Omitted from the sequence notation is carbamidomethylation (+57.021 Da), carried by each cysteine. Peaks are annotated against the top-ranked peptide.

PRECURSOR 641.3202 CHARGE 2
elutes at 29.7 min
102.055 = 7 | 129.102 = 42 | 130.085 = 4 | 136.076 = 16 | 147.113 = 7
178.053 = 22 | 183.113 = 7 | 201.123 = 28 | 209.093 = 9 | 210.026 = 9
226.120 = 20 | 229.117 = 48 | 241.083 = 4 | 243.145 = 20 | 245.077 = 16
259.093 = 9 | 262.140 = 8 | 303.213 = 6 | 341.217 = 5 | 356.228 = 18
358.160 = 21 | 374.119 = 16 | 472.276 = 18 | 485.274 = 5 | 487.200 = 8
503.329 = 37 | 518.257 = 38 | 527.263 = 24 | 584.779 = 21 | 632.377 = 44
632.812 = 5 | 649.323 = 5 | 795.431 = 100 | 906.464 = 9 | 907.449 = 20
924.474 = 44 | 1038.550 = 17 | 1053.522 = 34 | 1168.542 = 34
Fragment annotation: 147.113 (y1); 303.213 (y2); 503.329 (y4); 632.377 (y5); 795.431 (y6); 924.474 (y7); 1053.522 (y8); 527.263 (y8(2+)); 1168.542 (y9); 584.779 (y9(2+)); 229.117 (b2); 358.160 (b3); 487.200 (b4); 129.102 (y1-18); 130.085 (y1-17); 906.464 (y7-18); 907.449 (y7-17); 518.257 (y8-18(2+)); 201.123 (a2); 632.812 (precursor-17(2+)); 241.083 (EE-18 internal); 245.077 (DE internal); 259.093 (EE internal); 374.119 (DEE internal); 102.055 (imm E); 136.076 (imm Y)
Proposed peptide: LDEEYESLRK (confident)
PTMs: none; Monoisotopic mass: 1280.6248 Da; Cleavages seen: 8 of 9; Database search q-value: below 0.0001; Source protein: Acyl-CoA dehydrogenase (RAM_40710, A0A9R0P5G8); Residues: 6-15; Species: Amycolatopsis mediterranei; Observed mass: 1280.626 Da

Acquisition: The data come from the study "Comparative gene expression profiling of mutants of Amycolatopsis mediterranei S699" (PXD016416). Material from Amycolatopsis mediterranei S699 was analysed. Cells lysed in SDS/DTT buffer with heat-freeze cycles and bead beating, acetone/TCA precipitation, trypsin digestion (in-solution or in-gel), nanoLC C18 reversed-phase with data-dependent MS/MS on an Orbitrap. Sample details: material: cells. The proteins underwent trypsin digestion. Note that the instrument was Q Exactive.